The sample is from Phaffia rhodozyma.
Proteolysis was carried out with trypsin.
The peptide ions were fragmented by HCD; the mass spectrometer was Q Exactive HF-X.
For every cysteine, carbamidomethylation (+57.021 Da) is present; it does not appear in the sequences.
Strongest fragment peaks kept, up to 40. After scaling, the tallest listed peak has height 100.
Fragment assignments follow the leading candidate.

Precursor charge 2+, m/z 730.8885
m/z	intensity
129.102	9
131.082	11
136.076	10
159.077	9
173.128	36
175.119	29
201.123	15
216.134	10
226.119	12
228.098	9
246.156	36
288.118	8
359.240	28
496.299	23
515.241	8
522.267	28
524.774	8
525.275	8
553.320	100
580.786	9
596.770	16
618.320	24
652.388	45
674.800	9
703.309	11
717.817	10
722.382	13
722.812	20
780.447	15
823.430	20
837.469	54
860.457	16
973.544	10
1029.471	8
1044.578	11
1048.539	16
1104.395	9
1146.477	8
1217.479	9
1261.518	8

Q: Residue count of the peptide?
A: It has 13 residues.

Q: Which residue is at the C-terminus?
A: Arginine [R].

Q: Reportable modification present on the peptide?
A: Yes, it bears a diglycine remnant of ubiquitin on K7.

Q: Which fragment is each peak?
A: 175.119 = y1 +R, 618.320 = y6, 860.457 = y7 +K[GG], 973.544 = y8 +L, 1044.578 = y9 +A, 201.123 = b2 +SL, 173.128 = a2, 288.118 = internal SEA

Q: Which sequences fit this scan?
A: SLSEALK[GG]STASPR
Confidence: confident

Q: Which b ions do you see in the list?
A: b2.

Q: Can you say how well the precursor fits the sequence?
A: The deviation from the calculated m/z of 730.8888 is -0.4 ppm.

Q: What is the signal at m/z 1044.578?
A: The m/z 1044.578 peak is y9, meaning the last 9 residues (ALKSTASPR), charge 1+.